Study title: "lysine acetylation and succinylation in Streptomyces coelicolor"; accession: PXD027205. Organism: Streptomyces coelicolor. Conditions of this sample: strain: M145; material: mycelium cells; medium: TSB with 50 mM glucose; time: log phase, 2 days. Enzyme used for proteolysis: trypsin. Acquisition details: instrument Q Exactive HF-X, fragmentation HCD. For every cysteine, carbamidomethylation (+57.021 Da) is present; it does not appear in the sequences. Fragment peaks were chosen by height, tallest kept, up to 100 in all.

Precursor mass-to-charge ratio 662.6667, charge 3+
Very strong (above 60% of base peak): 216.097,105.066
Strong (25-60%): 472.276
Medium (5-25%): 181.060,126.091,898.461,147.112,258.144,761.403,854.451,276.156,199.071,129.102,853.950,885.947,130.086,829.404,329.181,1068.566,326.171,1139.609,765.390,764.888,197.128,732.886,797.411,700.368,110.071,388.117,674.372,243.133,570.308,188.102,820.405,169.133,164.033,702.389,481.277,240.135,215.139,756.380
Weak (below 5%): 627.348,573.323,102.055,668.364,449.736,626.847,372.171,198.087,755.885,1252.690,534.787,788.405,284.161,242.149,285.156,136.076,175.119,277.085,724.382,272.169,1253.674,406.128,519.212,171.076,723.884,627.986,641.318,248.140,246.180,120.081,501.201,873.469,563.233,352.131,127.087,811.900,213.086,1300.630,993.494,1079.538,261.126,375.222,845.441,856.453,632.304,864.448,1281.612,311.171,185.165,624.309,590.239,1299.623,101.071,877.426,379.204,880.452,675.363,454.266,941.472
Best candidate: SQLEEM(ox)LAK(ac)HSTTPVEK
Estimated confidence: high
Modifications: oxidation on M6 and acetylation on K9 | Elemental formula: C84H140N22O31S | Theoretical neutral mass: 1984.9776 Da | Matched intensity: 73% | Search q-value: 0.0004 | Source protein: ATP-dependent Clp protease proteolytic subunit 2 (clpP2, Q9ZH58) | Stretches of unproven order: S1-Q2
Ions assigned:
mz,ion
216.097,b2
472.276,y4
126.091,imm. K(ac)-NH3
898.461,y8
147.112,y1
258.144,y2-H2O
761.403,y7
854.451,y15-CH4SO(2+) isotope
276.156,y2
199.071,b2-NH3
129.102,y1-H2O
853.950,y15-CH4SO(2+)
885.947,y15(2+)
130.086,y1-NH3
829.404,y14(2+)
329.181,b3
1068.566,y9
326.171,internal PVE
1139.609,y10
765.390,y13(2+) isotope
764.888,y13(2+)
197.128,internal PV
732.886,y13-CH4SO(2+)
797.411,y14-CH4SO(2+)
700.368,y12(2+)
110.071,imm. H
388.117,internal EEM(ox)-H2O
674.372,y6
243.133,internal LE
570.308,y10(2+)
188.102,a2
820.405,y14-H2O(2+)
169.133,internal PV-CO
215.139,internal LE-CO
756.380,y13-NH3(2+)
627.348,y11(2+) isotope
573.323,y5
102.055,imm. E
668.364,y12-CH4SO(2+)
449.736,y8(2+)
626.847,y11(2+)
198.087,b2-H2O
755.885,y13-H2O(2+)
1252.690,y11
534.787,y9(2+)
242.149,internal QL
277.085,internal EM(ox)
406.128,internal EEM(ox)
519.212,internal LEEM(ox)
993.494,p(2+)
261.126,internal M(ox)L
375.222,y3
311.171,b3-H2O
101.071,imm. Q
877.426,y15-NH3(2+)
880.452,y8-H2O
454.266,y4-H2O
941.472,y16-NH3(2+)